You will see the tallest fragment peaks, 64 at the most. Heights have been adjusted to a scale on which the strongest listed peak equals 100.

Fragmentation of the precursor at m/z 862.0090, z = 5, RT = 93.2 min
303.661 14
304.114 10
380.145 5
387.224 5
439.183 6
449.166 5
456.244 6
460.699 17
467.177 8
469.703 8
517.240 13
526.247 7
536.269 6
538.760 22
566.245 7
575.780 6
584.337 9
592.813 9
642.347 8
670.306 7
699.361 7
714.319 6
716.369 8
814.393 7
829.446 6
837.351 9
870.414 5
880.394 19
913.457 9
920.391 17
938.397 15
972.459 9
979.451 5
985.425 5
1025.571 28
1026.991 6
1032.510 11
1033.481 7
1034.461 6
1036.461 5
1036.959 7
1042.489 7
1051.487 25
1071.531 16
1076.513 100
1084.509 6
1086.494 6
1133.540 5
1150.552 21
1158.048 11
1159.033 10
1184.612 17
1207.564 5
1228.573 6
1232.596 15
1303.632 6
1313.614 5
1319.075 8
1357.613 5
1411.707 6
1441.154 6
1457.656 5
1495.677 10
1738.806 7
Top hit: AC(+57.02)EKYNATLVYISTDYVFDGEKPVGQEWEVDDKPDPK
ID confidence: 99%
Formula: C193H285N45O65S | Calculated mass: 4305.0100 Da | Mass error: -0.3 ppm | Intensity explained: 42% | Backbone bonds with an ion: 18 of 36 | Observed mass: 4305.009 Da
Interpreted peaks: 304.11 (internal-STD), 380.15 (internal-TDY), 449.17 (internal-FDGE), 456.24 (y4), 460.70 (b8-H2O^2), 467.18 (internal-STDY), 469.70 (b8^2), 517.24 (b9-H2O^2), 526.25 (b9^2), 575.78 (b10^2), 584.34 (y5), 670.31 (y11-H2O^2), 699.36 (y6), 814.39 (y7), 837.35 (b7), 913.46 (y8), 920.39 (b8-H2O), 938.40 (b8), 1026.99 (y18^2), 1033.48 (b9-H2O), 1034.46 (b9-NH3), 1042.49 (y9), 1051.49 (b9), 1084.51 (y19^2), 1133.54 (b10-NH3), 1150.55 (b10), 1158.05 (y20^2), 1207.56 (y21^2), 1228.57 (y10), 1313.61 (b11), 1357.61 (y11), 1738.81 (y15)
Likely co-fragmented peptide: SGLVESGDNIVIVAGVPVGSGGTNTMR/3 at m/z 862.78, with 880.39 (y9), 972.46 (b10), 979.45 (y10), 1071.53 (b11), 1076.51 (y11), 1184.61 (b12), 1232.60 (y13), 1303.63 (y14)

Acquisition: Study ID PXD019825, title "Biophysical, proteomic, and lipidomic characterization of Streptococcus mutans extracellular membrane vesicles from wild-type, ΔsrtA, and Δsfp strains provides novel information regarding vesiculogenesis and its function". The sample analysed here came from Streptococcus mutans serotype C. The protease used was trypsin. The experiment used Q Exactive HF as its mass spectrometer.